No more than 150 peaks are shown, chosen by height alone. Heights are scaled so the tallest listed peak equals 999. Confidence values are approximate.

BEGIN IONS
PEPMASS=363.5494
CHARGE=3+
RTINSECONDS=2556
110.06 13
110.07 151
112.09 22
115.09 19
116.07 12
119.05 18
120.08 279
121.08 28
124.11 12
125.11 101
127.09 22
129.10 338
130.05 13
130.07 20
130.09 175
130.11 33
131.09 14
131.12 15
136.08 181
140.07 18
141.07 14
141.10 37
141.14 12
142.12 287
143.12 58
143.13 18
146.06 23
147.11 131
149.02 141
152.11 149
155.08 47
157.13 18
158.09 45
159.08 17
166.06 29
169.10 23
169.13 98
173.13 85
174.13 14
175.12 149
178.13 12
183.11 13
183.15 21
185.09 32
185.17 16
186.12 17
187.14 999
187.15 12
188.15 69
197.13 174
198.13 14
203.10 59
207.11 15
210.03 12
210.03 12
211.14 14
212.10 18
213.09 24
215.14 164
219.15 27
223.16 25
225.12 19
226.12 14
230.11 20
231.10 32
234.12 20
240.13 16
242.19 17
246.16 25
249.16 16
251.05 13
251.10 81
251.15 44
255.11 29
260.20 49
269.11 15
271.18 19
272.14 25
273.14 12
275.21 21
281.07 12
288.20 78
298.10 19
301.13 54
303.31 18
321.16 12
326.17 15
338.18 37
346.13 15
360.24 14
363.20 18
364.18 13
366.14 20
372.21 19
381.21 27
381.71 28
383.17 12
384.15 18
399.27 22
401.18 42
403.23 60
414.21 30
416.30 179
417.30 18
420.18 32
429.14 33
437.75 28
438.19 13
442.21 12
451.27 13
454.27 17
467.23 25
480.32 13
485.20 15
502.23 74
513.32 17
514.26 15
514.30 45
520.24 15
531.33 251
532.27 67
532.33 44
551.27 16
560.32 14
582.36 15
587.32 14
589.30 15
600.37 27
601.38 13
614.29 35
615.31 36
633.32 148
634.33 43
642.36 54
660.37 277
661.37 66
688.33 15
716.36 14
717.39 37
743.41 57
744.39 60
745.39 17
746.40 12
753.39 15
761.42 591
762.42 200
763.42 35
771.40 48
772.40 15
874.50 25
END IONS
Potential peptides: {"LTLTEDRLK": 0.99}
Residues whose order the peaks leave open: L1-T2
Ion assignments:
ion	m/z
y1	147.11
y2	260.20
y3	416.30
y4	531.33
y5	660.37
y6	761.42
y6^2	381.21
y7	874.50
y7^2	437.75
b2	215.14
y1-H2O	129.10
y1-NH3	130.09
y2-H2O	242.19
y3-NH3	399.27
y4-H2O	513.32
y4-NH3	514.30
y5-H2O	642.36
y6-H2O	743.41
y6-NH3	744.39
y6-H2O^2	372.21
b2-H2O	197.13
a2	187.14
int TE-CO	203.10
int TE-H2O	213.09
int TE	231.10
int DR	272.14
int TED	346.13
int EDR-H2O	383.17
int EDR	401.18
int TEDR	502.23
int EDRL	514.26
immonium R-NH3	112.09
y1-NH3+i	131.09
a2+i	188.15
b2-H2O+i	198.13
y3+i	417.30
y4+i	532.33
y5+i	661.37
y6-NH3+i	745.39
y6+i	762.42
y6+2i	763.42

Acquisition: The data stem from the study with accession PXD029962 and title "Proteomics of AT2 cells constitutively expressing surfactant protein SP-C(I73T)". Sample source (organism): Mus musculus. Proteomic comparison of isolated lung alveolar type 2 cells from postnatal day 21 mice. Mice carry the surfactant protein C I73T knock-in mutation, with or without AT2-specific Emc3 deletion, and are compared with controls. The aim is to see how Emc3 loss changes the proteome altered by the mutation. Recorded for this sample: strain: C57BL/6J; material: isolated lung alveolar type 2 cells; genotype: wild type (WT/CreERT). Enzyme: trypsin. Run on Q Exactive HF, fragmented with HCD.